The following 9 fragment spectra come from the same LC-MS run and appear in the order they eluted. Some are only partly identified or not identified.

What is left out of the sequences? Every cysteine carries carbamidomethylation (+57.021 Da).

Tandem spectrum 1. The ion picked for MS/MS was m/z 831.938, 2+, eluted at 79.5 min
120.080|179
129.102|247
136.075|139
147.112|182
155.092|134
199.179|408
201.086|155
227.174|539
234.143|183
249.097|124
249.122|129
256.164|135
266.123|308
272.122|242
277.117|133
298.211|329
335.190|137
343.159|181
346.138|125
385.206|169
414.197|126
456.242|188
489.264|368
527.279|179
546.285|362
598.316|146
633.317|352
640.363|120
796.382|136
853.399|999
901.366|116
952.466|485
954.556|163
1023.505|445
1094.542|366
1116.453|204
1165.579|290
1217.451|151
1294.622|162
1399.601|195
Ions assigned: no assignments
Hits: unassigned

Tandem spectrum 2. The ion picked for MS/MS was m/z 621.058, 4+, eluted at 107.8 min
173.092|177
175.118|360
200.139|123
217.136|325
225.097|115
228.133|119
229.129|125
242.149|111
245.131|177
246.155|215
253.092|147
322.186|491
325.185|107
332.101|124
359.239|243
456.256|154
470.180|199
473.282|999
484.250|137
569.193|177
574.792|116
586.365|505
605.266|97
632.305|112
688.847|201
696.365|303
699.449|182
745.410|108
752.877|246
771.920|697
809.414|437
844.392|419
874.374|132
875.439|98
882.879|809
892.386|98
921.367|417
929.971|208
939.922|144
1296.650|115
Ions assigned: no assignments
Hits: unassigned

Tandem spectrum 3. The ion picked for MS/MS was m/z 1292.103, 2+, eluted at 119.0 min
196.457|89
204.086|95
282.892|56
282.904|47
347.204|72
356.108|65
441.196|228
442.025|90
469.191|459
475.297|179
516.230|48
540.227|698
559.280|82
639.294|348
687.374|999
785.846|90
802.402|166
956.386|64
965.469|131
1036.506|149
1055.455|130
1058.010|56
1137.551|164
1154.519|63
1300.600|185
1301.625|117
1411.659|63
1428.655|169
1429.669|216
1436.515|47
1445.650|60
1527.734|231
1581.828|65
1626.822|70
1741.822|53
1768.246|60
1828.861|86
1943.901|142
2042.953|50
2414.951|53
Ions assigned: no assignments
Hits: not identified

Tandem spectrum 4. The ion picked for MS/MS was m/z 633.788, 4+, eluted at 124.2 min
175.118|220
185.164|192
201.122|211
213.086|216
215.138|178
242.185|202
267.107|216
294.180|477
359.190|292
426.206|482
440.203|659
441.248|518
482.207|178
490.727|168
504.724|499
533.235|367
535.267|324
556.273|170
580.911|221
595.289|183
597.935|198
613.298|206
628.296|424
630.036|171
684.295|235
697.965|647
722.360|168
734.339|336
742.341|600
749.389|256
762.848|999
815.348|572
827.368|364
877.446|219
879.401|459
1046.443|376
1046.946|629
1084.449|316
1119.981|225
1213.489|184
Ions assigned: no assignments
Hits: not identified

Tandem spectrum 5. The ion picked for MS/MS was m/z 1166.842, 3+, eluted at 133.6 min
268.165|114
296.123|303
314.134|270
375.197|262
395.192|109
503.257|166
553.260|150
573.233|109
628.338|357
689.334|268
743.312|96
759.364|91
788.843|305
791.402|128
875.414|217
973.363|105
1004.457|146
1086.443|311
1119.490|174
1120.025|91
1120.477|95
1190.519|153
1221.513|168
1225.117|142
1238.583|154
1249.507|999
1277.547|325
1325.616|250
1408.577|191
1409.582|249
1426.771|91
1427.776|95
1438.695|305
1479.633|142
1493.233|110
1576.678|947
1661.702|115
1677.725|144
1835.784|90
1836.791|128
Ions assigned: no assignments
Hits: none found

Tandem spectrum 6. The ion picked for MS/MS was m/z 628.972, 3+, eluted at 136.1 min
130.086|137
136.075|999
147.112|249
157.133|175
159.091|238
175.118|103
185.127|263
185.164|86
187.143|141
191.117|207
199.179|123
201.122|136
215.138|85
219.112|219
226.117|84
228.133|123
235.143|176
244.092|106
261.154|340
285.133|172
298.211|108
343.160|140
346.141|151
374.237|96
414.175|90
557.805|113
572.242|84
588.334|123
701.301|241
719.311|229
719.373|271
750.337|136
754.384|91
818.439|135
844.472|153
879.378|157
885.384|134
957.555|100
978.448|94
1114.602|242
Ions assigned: no assignments
Hits: no confident match

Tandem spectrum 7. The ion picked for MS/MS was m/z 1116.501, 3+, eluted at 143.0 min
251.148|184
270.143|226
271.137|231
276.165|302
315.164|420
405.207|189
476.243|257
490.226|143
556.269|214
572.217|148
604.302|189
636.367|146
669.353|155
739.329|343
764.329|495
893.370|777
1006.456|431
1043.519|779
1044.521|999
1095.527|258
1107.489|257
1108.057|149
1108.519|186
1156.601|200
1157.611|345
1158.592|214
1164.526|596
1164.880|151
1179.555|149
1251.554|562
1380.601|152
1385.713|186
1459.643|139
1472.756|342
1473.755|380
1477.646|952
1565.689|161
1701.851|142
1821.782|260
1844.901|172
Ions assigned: no assignments
Hits: unidentified

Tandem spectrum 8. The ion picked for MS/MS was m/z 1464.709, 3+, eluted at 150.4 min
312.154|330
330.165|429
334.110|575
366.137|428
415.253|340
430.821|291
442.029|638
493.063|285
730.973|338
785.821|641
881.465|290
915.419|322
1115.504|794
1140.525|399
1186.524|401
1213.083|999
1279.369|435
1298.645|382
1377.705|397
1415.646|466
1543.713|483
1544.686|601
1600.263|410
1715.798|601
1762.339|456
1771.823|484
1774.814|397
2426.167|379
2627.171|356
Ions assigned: no assignments
Hits: unknown

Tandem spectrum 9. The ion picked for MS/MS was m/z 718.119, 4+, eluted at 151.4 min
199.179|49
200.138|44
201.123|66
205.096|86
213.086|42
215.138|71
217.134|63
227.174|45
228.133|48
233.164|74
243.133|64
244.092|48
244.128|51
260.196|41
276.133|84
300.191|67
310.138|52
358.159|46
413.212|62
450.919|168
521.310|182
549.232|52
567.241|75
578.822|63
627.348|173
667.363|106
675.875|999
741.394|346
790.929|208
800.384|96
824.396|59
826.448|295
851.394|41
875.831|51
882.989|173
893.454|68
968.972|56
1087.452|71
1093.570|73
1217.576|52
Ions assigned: no assignments
Hits: no reliable match

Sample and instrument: The sample under study is from Sparus aurata. Sample details: material: skin mucus; treatment: hypoxia. The proteins were cleaved with trypsin. Instrument: Q Exactive.